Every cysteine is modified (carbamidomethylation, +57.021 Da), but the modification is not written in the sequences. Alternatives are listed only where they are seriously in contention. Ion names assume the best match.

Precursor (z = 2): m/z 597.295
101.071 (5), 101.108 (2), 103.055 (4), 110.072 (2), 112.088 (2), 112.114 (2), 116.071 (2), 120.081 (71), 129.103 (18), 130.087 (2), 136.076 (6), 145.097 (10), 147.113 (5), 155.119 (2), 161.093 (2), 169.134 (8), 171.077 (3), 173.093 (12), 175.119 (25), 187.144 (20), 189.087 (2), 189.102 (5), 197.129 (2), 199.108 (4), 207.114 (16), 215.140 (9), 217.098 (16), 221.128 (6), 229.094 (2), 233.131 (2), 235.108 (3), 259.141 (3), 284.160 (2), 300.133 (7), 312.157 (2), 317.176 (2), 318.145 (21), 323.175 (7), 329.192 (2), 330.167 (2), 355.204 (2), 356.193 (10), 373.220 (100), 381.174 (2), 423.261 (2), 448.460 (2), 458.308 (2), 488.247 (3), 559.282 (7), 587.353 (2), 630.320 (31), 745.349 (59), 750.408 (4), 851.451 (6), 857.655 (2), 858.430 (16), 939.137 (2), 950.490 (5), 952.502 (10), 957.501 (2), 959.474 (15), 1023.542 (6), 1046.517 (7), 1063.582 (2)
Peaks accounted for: 175.119 y_1 +R | 373.220 y_3 +PT | 488.247 y_4 +D | 559.282 y_5 +A | 630.320 y_6 +A | 745.349 y_7 +D | 858.430 y_8 +I | 959.474 y_9 +T | 1046.517 y_10 +S | 235.108 b_2 +FS | 259.141 y_2-17 | 356.193 y_3-17 | 217.098 b_2-18 | 318.145 b_3-18 | 207.114 a_2 | 161.093 internal ST-28 | 171.077 internal ST-18 | 187.144 internal TI-28 | 189.087 internal ST | 197.129 internal TI-18 | 199.108 internal PT | 215.140 internal TI | 312.157 internal TID-18 | 330.167 internal TID | 112.088 R-17 immonium | 120.081 F immonium
Peptide call: FSTIDAADPTR, probability 99%
Molecular formula: C51H80N14O19
Calculated monoisotopic mass: 1192.5724 Da
Share of listed intensity explained: 73%
Measured neutral mass: 1192.575 Da
Residues whose order the peaks leave open: P9-T10

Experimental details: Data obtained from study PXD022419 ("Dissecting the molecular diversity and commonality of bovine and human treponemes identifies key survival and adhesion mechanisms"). The sample: organism: Treponema pedis; material: cell pellet. Enzyme used for proteolysis: trypsin. Acquisition instrument: Q Exactive.